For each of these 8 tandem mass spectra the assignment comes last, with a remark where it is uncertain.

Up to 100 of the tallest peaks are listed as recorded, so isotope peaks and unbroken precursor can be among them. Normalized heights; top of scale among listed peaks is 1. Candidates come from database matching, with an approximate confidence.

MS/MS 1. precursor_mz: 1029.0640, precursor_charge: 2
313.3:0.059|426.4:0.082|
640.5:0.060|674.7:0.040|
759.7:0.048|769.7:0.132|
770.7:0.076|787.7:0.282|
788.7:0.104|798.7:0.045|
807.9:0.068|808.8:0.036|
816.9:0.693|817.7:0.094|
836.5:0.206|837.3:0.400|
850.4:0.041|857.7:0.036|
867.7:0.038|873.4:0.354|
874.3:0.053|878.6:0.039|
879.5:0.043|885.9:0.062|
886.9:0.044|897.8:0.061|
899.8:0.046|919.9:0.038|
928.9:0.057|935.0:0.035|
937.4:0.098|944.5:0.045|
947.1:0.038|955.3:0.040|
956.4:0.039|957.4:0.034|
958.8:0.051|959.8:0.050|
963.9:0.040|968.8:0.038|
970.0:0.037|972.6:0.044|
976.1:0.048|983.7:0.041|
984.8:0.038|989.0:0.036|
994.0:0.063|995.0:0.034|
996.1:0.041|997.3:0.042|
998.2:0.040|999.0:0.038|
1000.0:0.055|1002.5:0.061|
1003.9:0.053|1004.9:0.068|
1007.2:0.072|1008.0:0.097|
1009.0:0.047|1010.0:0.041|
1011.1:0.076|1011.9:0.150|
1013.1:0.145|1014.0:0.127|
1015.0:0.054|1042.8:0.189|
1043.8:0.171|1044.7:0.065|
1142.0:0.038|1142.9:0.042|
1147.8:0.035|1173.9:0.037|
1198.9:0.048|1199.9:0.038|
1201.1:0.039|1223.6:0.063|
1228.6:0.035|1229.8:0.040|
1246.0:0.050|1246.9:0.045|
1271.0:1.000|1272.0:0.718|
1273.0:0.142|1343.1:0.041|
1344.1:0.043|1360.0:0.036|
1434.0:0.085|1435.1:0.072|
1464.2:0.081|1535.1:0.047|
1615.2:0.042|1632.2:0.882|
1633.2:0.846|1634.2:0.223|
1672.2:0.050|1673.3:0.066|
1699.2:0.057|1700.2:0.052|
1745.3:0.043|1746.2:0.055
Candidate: ALQLPTYPSQEELEVVIK - confident
Formula: C94H153N21O30
Theoretical neutral mass: 2056.1092 Da
Explained intensity: 53%
Bond coverage: 9 of 17
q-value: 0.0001
Peak annotations: 1271.0: y11, 1632.2: y14, 1633.2: y14 iso1, 1272.0: y11 iso1, 816.9: y14 2+, 873.4: y15 2+, 787.7: b7, 769.7: b7-H2O, 788.7: b7 iso1, 937.4: y16 2+, 1434.0: y12, 426.4: b4, 1435.1: y12 iso1, 313.3: b3, 1699.2: b15, 1746.2: y15 iso1, 1700.2: b15 iso1, 958.8: y8, 759.7: a7, 1535.1: y13, 1745.3: y15, 867.7: b8-NH3, 1173.9: y10

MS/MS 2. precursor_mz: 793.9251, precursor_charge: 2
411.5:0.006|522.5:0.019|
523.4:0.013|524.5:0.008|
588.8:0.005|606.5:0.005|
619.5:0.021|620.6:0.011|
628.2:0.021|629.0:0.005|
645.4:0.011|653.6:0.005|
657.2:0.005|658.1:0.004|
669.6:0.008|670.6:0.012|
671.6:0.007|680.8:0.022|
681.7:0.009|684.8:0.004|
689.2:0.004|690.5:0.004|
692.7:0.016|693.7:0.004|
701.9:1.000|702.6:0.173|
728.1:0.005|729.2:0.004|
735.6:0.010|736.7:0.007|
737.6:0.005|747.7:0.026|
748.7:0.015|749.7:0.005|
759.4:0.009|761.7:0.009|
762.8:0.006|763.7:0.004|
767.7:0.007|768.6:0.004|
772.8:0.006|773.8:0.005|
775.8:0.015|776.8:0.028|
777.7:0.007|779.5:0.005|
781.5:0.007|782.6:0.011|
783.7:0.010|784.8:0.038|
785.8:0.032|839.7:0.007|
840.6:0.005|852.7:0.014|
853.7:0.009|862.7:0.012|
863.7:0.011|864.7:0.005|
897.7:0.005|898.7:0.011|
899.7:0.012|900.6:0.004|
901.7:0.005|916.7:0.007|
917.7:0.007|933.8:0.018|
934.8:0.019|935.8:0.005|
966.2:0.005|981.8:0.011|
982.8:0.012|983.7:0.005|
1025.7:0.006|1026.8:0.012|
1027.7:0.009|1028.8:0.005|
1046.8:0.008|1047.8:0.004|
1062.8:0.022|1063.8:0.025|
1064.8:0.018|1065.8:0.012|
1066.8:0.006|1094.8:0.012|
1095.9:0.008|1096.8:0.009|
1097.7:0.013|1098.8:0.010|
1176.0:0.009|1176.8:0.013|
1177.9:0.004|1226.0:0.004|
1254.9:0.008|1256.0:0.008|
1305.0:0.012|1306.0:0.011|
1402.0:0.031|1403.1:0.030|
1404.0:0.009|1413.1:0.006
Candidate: GQPPILEGDLYASVK - fairly confident
Formula: C72H115N17O23
Theoretical neutral mass: 1585.8352 Da
Explained intensity: 50%
Bond coverage: 2 of 14
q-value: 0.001
Peak annotations: 701.9: y13 2+, 1402.0: y13, 1403.1: y13 iso1, 680.8: y6, 681.7: y6 iso1

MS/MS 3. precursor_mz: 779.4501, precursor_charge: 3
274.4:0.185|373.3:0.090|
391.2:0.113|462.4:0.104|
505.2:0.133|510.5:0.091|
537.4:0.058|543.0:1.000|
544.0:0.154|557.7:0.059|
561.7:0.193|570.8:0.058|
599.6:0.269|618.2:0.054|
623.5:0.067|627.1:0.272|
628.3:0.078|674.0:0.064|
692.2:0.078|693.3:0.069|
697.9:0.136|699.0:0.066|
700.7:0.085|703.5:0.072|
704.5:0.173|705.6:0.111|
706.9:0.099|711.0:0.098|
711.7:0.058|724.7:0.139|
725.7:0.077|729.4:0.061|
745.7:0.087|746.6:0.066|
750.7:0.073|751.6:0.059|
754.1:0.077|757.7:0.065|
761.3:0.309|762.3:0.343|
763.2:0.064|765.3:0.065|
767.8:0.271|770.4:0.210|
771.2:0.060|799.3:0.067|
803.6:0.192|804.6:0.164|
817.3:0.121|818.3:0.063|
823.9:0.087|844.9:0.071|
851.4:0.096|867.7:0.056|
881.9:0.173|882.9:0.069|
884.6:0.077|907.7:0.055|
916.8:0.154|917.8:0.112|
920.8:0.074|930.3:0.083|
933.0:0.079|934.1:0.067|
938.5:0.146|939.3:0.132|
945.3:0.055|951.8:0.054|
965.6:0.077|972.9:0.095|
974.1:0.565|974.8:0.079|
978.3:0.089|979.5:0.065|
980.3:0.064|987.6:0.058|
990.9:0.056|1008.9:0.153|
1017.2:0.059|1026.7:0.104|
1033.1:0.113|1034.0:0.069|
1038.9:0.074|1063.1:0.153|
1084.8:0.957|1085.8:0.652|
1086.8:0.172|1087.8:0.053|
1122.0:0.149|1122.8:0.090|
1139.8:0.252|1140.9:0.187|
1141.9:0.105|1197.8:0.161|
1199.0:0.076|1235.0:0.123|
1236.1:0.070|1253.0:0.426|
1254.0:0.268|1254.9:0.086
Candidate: VIGIDLLSQSLLPAIVELAEDK - confident
Formula: C106H182N24O34
Theoretical neutral mass: 2335.3250 Da
Explained intensity: 52%
Bond coverage: 11 of 21
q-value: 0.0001
Peak annotations: 543.0: y10 2+, 1084.8: y10, 1085.8: y10 iso1, 974.1: b19 2+, 1253.0: b12, 627.1: b12 2+, 767.8: b15 2+, 599.6: y11 2+, 1254.0: b12 iso1, 1139.8: b11, 803.6: y7, 1140.9: b11 iso1, 704.5: y6, 881.9: b17 2+, 1197.8: y11, 916.8: y8, 1063.1: y20 2+, 938.5: b18 2+, 724.7: b7, 817.3: b16 2+, 391.2: y3, 917.8: y8 iso1, 1026.7: b10, 462.4: y4, 711.0: b14 2+, 373.3: y3-H2O, 725.7: b7 iso1, 1199.0: y11 iso1

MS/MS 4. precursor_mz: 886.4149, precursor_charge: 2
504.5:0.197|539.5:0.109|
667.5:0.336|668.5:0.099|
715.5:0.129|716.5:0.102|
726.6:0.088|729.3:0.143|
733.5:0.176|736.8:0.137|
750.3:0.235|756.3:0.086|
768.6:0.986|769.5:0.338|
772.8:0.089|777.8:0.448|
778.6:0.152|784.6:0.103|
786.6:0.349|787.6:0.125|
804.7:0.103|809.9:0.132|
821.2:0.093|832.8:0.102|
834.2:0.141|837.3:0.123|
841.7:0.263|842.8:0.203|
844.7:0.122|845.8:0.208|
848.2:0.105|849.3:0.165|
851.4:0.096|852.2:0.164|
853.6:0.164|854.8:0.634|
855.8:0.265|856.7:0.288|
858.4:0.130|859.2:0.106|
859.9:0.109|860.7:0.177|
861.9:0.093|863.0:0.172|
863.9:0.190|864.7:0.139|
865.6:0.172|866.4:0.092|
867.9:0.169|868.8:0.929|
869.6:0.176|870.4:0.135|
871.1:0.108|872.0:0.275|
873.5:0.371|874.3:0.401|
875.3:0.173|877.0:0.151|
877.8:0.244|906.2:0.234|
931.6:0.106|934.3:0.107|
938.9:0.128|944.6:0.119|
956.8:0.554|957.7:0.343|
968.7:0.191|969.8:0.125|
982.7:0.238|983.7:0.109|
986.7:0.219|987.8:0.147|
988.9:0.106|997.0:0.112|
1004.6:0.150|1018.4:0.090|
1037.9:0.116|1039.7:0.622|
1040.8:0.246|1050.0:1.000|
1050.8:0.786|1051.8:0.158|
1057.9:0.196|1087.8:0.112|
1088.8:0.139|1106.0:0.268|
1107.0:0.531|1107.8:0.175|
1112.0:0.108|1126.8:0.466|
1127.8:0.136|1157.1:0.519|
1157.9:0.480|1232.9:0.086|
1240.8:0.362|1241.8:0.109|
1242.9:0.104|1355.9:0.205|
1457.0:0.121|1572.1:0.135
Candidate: SIDTDNSGTITYDELK - confident
Formula: C74H118N18O32
Theoretical neutral mass: 1770.8160 Da
Explained intensity: 26%
Bond coverage: 9 of 15
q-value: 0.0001
Peak annotations: 768.6: y6, 1039.7: y9, 1126.8: y10, 1240.8: y11, 786.6: y14 2+, 769.5: y6 iso1, 667.5: y5, 1040.8: y9 iso1, 877.8: precursor-H2O 2+, 982.7: y8, 986.7: b10-H2O, 1355.9: y12, 504.5: y4, 733.5: b7, 1004.6: b10, 987.8: b10-H2O iso1, 1127.8: y10 iso1, 715.5: b7-H2O, 1087.8: b11-H2O, 983.7: y8 iso1, 1241.8: y11 iso1, 668.5: y5 iso1

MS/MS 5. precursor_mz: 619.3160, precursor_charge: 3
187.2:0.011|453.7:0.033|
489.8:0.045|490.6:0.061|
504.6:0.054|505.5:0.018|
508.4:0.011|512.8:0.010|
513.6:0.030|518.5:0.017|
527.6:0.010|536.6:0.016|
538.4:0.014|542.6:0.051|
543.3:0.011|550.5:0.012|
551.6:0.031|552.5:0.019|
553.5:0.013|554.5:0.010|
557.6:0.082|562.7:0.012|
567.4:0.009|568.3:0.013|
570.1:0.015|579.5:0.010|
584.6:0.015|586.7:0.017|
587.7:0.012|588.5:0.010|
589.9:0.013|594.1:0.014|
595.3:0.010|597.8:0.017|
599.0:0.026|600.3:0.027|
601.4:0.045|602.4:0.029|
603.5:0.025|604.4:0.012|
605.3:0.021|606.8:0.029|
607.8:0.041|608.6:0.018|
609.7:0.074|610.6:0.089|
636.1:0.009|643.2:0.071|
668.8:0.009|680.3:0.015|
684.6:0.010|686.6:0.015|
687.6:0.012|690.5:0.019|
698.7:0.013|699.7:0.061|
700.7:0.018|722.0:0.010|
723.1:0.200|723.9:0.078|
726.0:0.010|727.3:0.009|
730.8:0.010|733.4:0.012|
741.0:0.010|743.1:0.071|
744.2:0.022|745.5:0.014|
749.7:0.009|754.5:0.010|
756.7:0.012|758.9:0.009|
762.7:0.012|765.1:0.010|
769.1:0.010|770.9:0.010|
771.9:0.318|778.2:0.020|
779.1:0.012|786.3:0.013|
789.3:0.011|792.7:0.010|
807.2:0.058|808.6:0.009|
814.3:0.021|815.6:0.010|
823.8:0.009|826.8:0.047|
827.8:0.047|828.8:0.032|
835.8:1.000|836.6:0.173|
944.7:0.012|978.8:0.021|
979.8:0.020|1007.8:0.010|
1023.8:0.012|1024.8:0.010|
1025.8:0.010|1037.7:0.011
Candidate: SVGAGSISDGQLEVMLHR - fairly confident
Formula: C77H130N24O27S
Theoretical neutral mass: 1854.9258 Da
Explained intensity: 43%
Bond coverage: 6 of 17
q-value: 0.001
Peak annotations: 835.8: y16 2+, 771.9: y14 2+, 557.6: y16 3+, 643.2: y11 2+, 743.1: y13 2+, 807.2: y15 2+, 601.4: b13 2+

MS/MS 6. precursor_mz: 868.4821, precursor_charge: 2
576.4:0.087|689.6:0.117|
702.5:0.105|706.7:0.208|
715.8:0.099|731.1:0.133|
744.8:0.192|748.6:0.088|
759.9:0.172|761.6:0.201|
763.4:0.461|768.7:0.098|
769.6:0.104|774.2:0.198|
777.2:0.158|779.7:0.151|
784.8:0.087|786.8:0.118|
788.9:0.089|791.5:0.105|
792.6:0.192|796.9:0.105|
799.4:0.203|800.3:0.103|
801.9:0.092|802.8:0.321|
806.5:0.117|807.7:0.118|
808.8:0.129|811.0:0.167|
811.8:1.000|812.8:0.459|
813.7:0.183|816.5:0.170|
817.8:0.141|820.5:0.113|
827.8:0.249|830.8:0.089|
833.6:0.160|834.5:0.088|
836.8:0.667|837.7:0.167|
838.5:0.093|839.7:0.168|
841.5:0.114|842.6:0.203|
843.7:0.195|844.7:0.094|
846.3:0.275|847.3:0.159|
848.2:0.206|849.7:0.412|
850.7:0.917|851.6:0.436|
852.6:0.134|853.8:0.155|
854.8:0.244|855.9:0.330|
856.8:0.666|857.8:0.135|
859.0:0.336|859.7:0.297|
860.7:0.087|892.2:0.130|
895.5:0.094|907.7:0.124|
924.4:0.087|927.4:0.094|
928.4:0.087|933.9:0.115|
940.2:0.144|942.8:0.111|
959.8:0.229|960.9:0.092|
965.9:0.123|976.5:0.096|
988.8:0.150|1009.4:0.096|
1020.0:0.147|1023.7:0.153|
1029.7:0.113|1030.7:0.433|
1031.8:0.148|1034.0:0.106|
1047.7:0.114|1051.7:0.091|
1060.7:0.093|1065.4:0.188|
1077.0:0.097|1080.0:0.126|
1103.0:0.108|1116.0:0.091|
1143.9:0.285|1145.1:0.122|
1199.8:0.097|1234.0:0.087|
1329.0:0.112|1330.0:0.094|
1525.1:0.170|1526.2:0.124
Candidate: NPPVNALAM(ox)PVLWGLK - confident
Formula: C81H130N20O20S
Theoretical neutral mass: 1734.9491 Da
Explained intensity: 23%
Bond coverage: 8 of 15
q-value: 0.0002
Peak annotations: 811.8: y15 2+, 763.4: y14 2+, 1030.7: y9, 859.7: precursor-H2O 2+, 1143.9: y10, 959.8: y8, 706.7: b7, 1525.1: y14, 1031.8: y9 iso1, 907.7: b9-NH3, 1526.2: y14 iso1, 1145.1: y10 iso1, 689.6: b7-NH3, 1329.0: y12, 715.8: y6, 1330.0: y12 iso1, 960.9: y8 iso1, 1234.0: b12, 576.4: b6-NH3

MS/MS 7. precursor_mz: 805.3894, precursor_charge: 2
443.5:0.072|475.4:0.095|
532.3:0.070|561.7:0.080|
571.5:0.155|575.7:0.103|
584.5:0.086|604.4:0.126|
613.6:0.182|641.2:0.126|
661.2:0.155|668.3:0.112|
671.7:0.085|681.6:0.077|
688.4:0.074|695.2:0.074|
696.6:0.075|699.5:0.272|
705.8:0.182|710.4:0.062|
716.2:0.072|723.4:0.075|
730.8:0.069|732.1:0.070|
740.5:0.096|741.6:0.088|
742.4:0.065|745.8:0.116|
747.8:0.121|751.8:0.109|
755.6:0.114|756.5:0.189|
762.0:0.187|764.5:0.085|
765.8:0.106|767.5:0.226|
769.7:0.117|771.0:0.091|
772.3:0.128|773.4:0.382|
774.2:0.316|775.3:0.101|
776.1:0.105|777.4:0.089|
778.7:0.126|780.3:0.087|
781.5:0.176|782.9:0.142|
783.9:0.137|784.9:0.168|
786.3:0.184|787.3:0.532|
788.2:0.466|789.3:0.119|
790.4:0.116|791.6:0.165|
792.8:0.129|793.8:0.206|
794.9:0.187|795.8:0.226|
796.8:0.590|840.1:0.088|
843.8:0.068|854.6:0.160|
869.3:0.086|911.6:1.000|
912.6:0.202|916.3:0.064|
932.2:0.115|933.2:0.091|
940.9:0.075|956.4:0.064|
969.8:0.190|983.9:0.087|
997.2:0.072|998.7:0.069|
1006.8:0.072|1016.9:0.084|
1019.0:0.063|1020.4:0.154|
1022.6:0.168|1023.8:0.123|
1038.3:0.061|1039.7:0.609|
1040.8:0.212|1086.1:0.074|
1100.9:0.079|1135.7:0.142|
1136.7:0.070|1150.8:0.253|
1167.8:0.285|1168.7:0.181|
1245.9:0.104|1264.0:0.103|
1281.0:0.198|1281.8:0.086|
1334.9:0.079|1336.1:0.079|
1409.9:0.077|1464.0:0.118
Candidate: VTELQQGSYEQAEK - confident
Formula: C68H108N18O27
Theoretical neutral mass: 1608.7631 Da
Explained intensity: 41%
Bond coverage: 11 of 13
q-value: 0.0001
Peak annotations: 911.6: y8, 1039.7: y9, 796.8: precursor-H2O 2+, 1167.8: y10, 699.5: b6, 767.5: y6, 1040.8: y9 iso1, 912.6: y8 iso1, 1281.0: y11, 756.5: b7, 705.8: y12 2+, 1168.7: y10 iso1, 1022.6: y9-NH3, 854.6: y7, 571.5: b5, 1135.7: b10, 641.2: y11 2+, 604.4: y5, 1023.8: y9-NH3 iso1, 1464.0: b13, 475.4: y4, 1281.8: y11 iso1, 584.5: y10 2+, 1334.9: b12, 1336.1: b12 iso1, 1409.9: y12, 681.6: b6-H2O, 1006.8: b9, 443.5: b4, 1136.7: b10 iso1, 843.8: b8

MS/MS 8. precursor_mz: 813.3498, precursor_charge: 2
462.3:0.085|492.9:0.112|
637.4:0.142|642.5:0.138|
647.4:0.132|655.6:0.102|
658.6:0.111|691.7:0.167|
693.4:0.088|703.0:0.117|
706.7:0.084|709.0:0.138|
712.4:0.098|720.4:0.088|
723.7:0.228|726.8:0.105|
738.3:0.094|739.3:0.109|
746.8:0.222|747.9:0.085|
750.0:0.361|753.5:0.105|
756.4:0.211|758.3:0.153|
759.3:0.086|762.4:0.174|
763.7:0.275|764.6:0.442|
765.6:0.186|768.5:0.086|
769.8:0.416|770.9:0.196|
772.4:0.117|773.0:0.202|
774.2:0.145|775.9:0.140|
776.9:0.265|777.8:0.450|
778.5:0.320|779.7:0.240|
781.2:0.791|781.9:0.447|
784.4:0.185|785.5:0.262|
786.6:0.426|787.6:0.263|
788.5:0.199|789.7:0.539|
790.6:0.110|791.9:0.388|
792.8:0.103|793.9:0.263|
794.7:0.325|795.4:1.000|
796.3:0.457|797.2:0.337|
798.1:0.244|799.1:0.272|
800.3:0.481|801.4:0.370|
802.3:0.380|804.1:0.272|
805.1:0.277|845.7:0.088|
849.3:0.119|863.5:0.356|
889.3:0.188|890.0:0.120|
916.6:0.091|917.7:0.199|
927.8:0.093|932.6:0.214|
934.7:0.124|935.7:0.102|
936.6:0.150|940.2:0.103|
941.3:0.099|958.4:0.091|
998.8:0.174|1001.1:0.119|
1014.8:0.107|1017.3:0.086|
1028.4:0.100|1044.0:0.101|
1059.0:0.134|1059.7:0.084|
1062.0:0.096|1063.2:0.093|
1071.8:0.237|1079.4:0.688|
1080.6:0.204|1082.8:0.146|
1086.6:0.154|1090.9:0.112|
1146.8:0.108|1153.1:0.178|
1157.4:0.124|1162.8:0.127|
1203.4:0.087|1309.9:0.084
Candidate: MNAM(ox)NNASENASDLK - leaning; M(ox)NAMNNASENASDLK - doubtful
Peak annotations (top candidate): 863.5: y8, 647.4: y6, 462.3: y4

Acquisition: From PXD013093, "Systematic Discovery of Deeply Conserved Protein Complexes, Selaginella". The sample comes from Selaginella moellendorffii. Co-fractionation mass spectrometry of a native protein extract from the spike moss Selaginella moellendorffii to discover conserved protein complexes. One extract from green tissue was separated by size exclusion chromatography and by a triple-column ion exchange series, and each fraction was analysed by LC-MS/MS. Proteolytic enzyme: trypsin. MS instrument: Orbitrap Fusion Lumos. MS2 resolution: low (0.5 m/z tolerance).